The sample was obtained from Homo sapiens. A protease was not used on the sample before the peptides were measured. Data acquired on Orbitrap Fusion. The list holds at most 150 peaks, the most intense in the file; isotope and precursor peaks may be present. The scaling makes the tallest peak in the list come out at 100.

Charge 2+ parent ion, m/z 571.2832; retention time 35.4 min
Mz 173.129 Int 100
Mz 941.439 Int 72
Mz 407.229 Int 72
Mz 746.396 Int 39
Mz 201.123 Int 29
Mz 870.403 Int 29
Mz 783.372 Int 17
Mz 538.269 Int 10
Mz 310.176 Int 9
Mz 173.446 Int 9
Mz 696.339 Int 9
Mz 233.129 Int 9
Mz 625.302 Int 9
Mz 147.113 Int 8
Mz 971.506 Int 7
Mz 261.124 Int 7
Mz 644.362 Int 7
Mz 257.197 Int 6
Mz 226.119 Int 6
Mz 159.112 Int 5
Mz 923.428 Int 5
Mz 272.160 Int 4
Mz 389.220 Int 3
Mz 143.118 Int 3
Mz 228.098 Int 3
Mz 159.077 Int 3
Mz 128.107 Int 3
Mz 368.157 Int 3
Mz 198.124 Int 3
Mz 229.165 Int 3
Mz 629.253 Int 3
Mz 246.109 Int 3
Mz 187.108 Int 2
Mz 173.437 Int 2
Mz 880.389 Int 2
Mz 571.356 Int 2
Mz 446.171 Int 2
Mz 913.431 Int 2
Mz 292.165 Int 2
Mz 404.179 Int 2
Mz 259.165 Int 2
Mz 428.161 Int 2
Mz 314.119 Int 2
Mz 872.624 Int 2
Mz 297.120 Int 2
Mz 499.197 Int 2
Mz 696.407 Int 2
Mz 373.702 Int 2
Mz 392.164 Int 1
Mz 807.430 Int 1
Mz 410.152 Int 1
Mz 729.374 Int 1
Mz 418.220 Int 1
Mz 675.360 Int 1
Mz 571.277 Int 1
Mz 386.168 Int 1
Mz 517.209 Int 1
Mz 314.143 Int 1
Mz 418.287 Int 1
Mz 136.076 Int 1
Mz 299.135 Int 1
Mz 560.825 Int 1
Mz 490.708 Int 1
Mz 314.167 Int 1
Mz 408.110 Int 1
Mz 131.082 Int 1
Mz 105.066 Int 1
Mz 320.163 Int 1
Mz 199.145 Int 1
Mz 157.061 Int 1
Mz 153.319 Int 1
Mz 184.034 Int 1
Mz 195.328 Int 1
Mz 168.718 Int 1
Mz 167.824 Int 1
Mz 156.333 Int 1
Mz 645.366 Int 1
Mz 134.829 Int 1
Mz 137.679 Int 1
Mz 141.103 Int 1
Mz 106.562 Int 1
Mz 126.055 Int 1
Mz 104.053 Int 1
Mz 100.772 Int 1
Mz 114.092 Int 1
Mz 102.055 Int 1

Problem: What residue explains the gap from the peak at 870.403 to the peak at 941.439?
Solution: The peaks are 71.036 apart, matching alanine (A) with residue mass 71.037.

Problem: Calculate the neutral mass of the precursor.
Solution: 1140.552 Da, the result of (m/z minus 1.00728) times 2.

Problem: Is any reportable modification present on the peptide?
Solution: None.

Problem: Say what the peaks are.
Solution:
147.11 → y1
310.18 → y2
407.23 → y3
538.27 → y4
625.30 → y5
696.34 → y6
783.37 → y7
870.40 → y8
941.44 → y9
201.12 → b2
272.16 → b3
292.17 → y2-H2O
389.22 → y3-H2O
923.43 → y9-H2O
173.13 → a2
131.08 → internal AS-CO
159.08 → internal AS
228.10 → internal ASS-H2O
233.13 → internal PY-CO
246.11 → internal ASS
261.12 → internal PY
392.16 → internal MPY
104.05 → immonium M
136.08 → immonium Y

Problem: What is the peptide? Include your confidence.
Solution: SIASSASMPYK
ID confidence: 0.99
Other contenders: none

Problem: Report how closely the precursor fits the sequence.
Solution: Theoretical m/z 571.2815; mass error +2.9 ppm.